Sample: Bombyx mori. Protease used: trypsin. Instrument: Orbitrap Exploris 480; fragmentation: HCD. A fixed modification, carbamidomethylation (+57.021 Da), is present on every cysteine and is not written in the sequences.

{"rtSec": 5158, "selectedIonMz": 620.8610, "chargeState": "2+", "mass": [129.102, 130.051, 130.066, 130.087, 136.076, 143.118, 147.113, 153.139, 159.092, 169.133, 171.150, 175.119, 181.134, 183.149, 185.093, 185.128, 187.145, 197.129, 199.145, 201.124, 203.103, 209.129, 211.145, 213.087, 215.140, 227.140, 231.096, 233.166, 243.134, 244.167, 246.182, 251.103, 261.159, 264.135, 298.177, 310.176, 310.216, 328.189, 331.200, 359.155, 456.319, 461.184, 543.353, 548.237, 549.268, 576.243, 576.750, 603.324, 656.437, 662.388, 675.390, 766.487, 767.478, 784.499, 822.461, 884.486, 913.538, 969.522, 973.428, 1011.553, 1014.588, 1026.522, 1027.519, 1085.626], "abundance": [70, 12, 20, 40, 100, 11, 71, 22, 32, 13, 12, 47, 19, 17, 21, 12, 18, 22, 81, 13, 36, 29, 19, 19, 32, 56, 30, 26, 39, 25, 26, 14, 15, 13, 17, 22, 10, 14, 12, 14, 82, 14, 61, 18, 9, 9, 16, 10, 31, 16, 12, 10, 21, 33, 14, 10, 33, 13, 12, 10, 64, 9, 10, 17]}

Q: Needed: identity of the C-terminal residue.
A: The residue is lysine (K).

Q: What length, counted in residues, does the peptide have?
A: 11 residues.

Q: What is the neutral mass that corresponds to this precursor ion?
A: It comes to 1239.707 Da, via (m/z − 1.00728) × 2.

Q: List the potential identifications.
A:
- [+42.0106]-LATEQISPLVK - 85%
- anything else - 15%

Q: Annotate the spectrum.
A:
ion	m/z
y1	147.113
y2	246.182
y4	456.319
y5	543.353
y6	656.437
y7	784.499
y8	913.538
y9	1014.588
y10	1085.626
b2	227.140
b3	328.189
y1-H2O	129.102
y1-NH3	130.087
y7-H2O	766.487
b2-H2O	209.129
b3-H2O	310.176
a2	199.145
int(PL-CO)	183.149
int(SP)	185.093
int(IS)	201.124
int(PL)	211.145
int(ISP)	298.177
int(PLV)	310.216
int(TEQ)	359.155

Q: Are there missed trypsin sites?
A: None were missed.

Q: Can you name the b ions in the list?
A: b2 and b3.

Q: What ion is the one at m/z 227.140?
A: At m/z 227.140 the ion is b2, which denotes the first 2 residues (LA), charge 1+.

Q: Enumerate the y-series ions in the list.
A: y1, y2, y4, y5, y6, y7, y8, y9 and y10.